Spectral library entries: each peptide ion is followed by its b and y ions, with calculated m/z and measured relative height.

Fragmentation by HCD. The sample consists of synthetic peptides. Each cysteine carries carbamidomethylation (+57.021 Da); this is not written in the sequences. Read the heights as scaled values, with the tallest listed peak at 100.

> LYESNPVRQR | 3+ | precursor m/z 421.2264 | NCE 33
175.119 11% (y1) / 230.143 1% (y3^2)
277.155 3% (b2) / 279.677 1% (y4^2)
303.178 4% (y2) / 328.204 10% (y5^2)
385.225 4% (y6^2) / 428.741 43% (y7^2)
459.279 1% (y3) / 493.262 100% (y8^2)
558.347 1% (y4) / 574.794 98% (y9^2)
655.400 4% (y5) / 769.443 1% (y6)
856.475 1% (y7) / 985.517 1% (y8)

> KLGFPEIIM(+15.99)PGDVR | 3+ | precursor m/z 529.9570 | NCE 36
175.119 11% (y1) / 242.186 1% (b2)
272.148 10% (y5^2) / 274.187 100% (y2)
299.208 1% (b3) / 336.689 1% (b6^2)
345.666 3% (y6^2) / 389.214 3% (y3)
402.208 1% (y7^2) / 446.236 4% (y4)
446.276 9% (b4) / 543.289 98% (y5)
672.372 34% (b6) / 690.324 18% (y6)
785.456 42% (b7) / 803.408 6% (y7)
898.540 12% (b8) / 916.492 1% (y8)
1045.575 1% (b9)

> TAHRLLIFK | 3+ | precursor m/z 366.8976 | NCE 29
147.113 100% (y1) / 173.092 39% (b2)
233.630 14% (b4^2) / 290.172 25% (b5^2)
294.181 94% (y2) / 310.151 4% (b3)
346.714 39% (b6^2) / 395.271 14% (y6^2)
403.256 9% (b7^2) / 407.265 24% (y3)
463.800 91% (y7^2) / 466.252 16% (b4)
476.790 1% (b8^2) / 499.319 50% (y8^2)
579.336 18% (b5) / 692.420 44% (b6)
789.535 6% (y6) / 805.504 18% (b7)

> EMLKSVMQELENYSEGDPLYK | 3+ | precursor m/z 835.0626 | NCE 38
147.113 12% (y1) / 261.090 15% (b2)
310.176 42% (y2) / 423.260 6% (y3)
474.238 2% (b8^2) / 520.313 100% (y4)
538.759 2% (b9^2) / 589.301 6% (b5)
593.275 3% (y10^2) / 595.301 4% (b10^2)
635.340 4% (y5) / 688.370 5% (b6)
692.361 14% (y6) / 819.410 7% (b7)
821.404 12% (y7) / 908.436 27% (y8)
947.469 5% (b8) / 1071.499 6% (y9)
1076.511 10% (b9) / 1185.542 7% (y10)
1189.596 3% (b10)

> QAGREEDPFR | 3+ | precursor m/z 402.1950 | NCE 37
175.119 56% (y1) / 200.103 1% (b2)
207.116 1% (b4^2) / 210.124 10% (y3^2)
257.124 1% (b3) / 271.638 1% (b5^2)
322.187 26% (y2) / 413.226 1% (b4)
419.240 100% (y3) / 503.241 3% (y8^2)
534.267 3% (y4) / 538.760 2% (y9^2)
542.268 1% (b5) / 663.310 2% (y5)
671.311 3% (b6) / 792.352 1% (y6)

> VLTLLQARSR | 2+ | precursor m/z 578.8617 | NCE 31
175.119 52% (y1) / 213.160 84% (b2)
262.151 17% (y2) / 314.207 69% (b3)
365.720 15% (y6^2) / 418.252 17% (y3)
422.262 22% (y7^2) / 427.292 24% (b4)
472.785 100% (y8^2) / 489.289 21% (y4)
529.327 67% (y9^2) / 540.376 6% (b5)
617.348 41% (y5) / 730.432 41% (y6)
843.516 21% (y7) / 895.572 21% (b8)
944.564 52% (y8) / 982.604 23% (b9)

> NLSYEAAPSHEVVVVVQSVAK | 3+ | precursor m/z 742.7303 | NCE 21
147.113 1% (y1) / 218.150 2% (y2)
228.134 44% (b2) / 315.166 9% (b3)
317.218 1% (y3) / 365.727 1% (y7^2)
404.250 3% (y4) / 415.261 2% (y8^2)
464.795 1% (y9^2) / 478.230 1% (b4)
532.309 4% (y5) / 607.272 5% (b5)
631.377 10% (y6) / 647.380 1% (y12^2)
649.804 6% (b12^2) / 678.309 3% (b6)
699.338 9% (b13^2) / 730.446 12% (y7)
739.422 29% (y14^2) / 748.873 8% (b14^2)
774.941 14% (y15^2) / 798.407 4% (b15^2)
810.459 19% (y16^2) / 829.514 10% (y8)
847.941 2% (b16^2) / 874.981 21% (y17^2)
911.970 1% (b17^2) / 928.583 6% (y9)
955.486 1% (b18^2) / 956.512 35% (y18^2)
1000.028 100% (y19^2) / 1005.021 1% (b19^2)
1040.539 1% (b20^2) / 1056.570 2% (y20^2)
1298.601 2% (b12) / 1397.670 1% (b13)
1477.837 1% (y14)

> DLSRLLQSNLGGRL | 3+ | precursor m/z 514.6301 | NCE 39
132.102 6% (y1) / 229.118 11% (b2)
236.629 2% (b4^2) / 258.169 1% (y5^2)
288.203 2% (y2) / 293.171 2% (b5^2)
316.150 1% (b3) / 345.224 8% (y3)
349.713 1% (b6^2) / 402.246 100% (y4)
413.743 2% (b7^2) / 472.251 25% (b4)
514.280 4% (b9^2) / 515.330 41% (y5)
570.822 1% (b10^2) / 585.336 26% (b5)
613.870 2% (y11^2) / 629.373 21% (y6)
657.386 24% (y12^2) / 698.420 32% (b6)
716.405 23% (y7) / 826.478 15% (b7)
844.464 6% (y8) / 913.510 7% (b8)
957.548 2% (y9) / 1027.553 10% (b9)
1070.632 1% (y10)

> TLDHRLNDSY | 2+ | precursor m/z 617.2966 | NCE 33
182.081 33% (y1) / 215.139 27% (b2)
269.113 19% (y2) / 330.166 8% (b3)
384.140 2% (y3) / 425.730 14% (b7^2)
452.717 23% (y7^2) / 467.225 7% (b4)
483.244 66% (b8^2) / 510.231 27% (y8^2)
526.760 38% (b9^2) / 566.773 14% (y9^2)
623.326 14% (b5) / 736.410 6% (b6)
767.368 28% (y6) / 850.453 5% (b7)
904.427 82% (y7) / 965.480 21% (b8)
1019.454 100% (y8) / 1052.512 7% (b9)
1132.538 4% (y9)

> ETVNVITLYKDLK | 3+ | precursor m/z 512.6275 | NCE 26
147.113 9% (y1) / 231.098 6% (b2)
252.163 1% (y4^2) / 260.197 63% (y2)
333.695 1% (y5^2) / 375.224 3% (y3)
390.237 4% (y6^2) / 440.761 24% (y7^2)
444.209 1% (b4) / 497.303 63% (y8^2)
503.319 4% (y4) / 543.277 2% (b5)
546.837 36% (y9^2) / 603.858 100% (y10^2)
653.392 38% (y11^2) / 666.382 13% (y5)
703.916 7% (y12^2) / 779.466 12% (y6)
880.514 34% (y7) / 993.598 19% (y8)
1092.666 1% (y9)